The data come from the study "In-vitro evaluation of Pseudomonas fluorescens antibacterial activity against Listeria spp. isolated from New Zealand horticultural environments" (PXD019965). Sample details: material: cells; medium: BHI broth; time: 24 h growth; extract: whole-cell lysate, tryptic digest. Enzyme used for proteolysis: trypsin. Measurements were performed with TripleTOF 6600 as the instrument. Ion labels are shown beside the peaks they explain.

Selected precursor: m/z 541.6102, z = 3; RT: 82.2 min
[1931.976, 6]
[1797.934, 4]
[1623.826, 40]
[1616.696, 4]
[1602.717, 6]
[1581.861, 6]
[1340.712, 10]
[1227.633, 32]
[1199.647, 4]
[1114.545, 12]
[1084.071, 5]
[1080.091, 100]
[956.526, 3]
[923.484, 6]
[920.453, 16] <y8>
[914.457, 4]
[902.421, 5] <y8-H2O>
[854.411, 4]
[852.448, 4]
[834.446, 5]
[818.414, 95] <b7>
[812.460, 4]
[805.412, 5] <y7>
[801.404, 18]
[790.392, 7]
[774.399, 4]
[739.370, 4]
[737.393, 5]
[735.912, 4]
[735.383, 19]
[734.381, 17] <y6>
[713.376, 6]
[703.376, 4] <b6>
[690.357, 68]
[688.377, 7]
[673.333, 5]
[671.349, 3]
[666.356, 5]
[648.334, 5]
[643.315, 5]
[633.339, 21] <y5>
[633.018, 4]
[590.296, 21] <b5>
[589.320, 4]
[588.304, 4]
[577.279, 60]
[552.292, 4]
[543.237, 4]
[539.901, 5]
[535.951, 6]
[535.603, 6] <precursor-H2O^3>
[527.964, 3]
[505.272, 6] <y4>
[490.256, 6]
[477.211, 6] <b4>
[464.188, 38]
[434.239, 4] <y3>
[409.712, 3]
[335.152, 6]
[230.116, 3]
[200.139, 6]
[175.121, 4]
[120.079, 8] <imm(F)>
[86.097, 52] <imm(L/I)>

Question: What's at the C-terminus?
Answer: Lysine, K.

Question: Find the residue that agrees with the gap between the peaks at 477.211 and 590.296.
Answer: Measured gap 113.085 versus residue mass 113.084: a match to leucine or isoleucine (L/I).

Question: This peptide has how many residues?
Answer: Peptide length = 14 residues.

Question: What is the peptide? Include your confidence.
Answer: FSNQLLDATQAWTK
Confidence in the match: 99%